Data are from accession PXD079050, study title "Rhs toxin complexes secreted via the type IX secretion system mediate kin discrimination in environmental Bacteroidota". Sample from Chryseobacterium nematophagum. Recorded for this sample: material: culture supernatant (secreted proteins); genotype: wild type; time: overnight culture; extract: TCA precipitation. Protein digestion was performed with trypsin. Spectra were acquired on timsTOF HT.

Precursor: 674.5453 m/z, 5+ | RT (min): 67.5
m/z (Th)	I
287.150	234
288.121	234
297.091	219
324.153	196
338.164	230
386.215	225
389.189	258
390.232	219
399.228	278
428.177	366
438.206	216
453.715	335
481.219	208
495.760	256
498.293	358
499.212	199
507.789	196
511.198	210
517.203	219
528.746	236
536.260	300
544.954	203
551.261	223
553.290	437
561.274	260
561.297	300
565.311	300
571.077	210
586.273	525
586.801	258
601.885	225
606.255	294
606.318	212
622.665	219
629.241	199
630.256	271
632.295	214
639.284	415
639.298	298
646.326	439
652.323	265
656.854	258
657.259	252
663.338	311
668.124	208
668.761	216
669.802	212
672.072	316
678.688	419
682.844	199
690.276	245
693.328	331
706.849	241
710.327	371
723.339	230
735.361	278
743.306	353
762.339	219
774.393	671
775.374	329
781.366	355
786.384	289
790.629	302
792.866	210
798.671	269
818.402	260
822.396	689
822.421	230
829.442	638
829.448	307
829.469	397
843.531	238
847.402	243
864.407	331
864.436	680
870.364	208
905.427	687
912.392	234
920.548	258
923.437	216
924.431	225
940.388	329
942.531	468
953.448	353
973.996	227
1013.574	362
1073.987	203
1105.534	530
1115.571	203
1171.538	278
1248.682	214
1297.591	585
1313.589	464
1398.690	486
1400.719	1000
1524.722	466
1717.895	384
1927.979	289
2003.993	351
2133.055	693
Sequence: FREAGNFTISLEGTEGLFSNGQAIYLYDKK
Conf.: 0.90
Alternative assignments: none
Mods: none | Calculated mass: 3367.6725 Da | Bonds covered: 13 of 29 | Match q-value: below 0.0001 | Taxon: Chryseobacterium nematophagum | Residues whose order the peaks leave open: F1-G5, I9-L11, T14-S19, N20-Q22, Y25-L26, D28-K30
Interpreted peaks: 287.150 [b2-NH3], 288.121 [int(EGT)], 338.164 [b6++], 390.232 [y3], 453.715 [b8-NH3++], 553.290 [y4], 561.274 [b5], 656.854 [y11++], 818.402 [b15-NH3++], 822.396 [b7], 829.442 [y6], 905.427 [b8-H2O], 923.437 [b8], 942.531 [y7], 973.996 [y17++], 1013.574 [y8], 1105.534 [b10-H2O], 1524.722 [y28-NH3++], 2003.993 [y18], 2133.055 [y19]